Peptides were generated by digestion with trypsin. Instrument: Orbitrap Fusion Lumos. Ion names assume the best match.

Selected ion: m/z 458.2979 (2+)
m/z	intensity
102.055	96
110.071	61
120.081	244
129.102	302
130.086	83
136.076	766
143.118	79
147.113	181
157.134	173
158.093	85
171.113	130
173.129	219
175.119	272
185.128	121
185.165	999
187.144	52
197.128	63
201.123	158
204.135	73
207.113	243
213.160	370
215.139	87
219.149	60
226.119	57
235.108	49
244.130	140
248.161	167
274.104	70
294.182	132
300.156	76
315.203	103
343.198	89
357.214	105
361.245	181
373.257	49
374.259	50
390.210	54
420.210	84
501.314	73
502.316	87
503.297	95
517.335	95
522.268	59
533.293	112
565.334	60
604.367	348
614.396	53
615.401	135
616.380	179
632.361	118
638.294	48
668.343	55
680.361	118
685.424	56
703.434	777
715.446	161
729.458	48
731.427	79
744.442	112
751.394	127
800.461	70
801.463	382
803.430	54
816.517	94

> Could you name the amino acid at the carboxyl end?
That is lysine (K).

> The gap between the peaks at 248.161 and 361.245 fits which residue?
The interval measures 113.084 and matches leucine or isoleucine (L/I), residue mass 113.084.

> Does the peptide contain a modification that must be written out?
None.

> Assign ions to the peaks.
185.165 a2 | 703.434 y7 | 213.160 b2 | 604.367 y6 | 129.102 y1-H2O | 361.245 y3 | 147.113 y1 | 248.161 y2 | 244.130 internal VSG | 357.214 internal IVSG | 517.335 y5 | 816.517 y8 | 343.198 internal VSGV | 130.086 y1-NH3 | 226.119 internal VSG-H2O | 685.424 y7-H2O

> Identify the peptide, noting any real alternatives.
VIVSGVLTK, firm, 99%